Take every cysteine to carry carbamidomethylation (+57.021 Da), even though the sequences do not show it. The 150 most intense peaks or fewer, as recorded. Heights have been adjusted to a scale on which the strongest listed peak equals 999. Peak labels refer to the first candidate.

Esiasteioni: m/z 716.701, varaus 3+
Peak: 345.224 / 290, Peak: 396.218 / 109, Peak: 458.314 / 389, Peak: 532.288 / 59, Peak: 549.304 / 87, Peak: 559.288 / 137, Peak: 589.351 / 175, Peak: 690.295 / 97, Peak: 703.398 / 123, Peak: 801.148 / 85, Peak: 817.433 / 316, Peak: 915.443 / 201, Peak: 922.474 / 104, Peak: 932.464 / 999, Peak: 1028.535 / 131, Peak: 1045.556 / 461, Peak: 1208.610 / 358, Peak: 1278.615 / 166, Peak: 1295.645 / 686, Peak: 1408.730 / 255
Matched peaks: {"345.224": "y3", "458.314": "y4", "589.351": "y5", "703.398": "y6", "817.433": "y7", "932.464": "y8", "1045.556": "y9", "1208.610": "y10", "1295.645": "y11", "1408.730": "y12", "915.443": "y8-NH3", "1028.535": "y9-NH3", "1278.615": "y11-NH3", "396.218": "b5-H2O", "559.288": "b6-H2O", "922.474": "b9-H2O"}
Possible sequences:
#1 SVGGLYYLSYLDNNMLLGR 99%
Matched intensity: 94%
Bonds covered: 10 of 18
Stretches of unproven order: S1-Y7, L17-R19

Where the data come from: organism=Arabidopsis thaliana. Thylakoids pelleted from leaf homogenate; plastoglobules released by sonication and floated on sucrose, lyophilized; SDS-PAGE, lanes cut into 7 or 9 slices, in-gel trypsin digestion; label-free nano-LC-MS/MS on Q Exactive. Sample conditions: strain: Col-0; time: 2.5 weeks growth; medium: soil, 16 hour photoperiod. Digestion protease: trypsin. Acquisition was done on Q Exactive.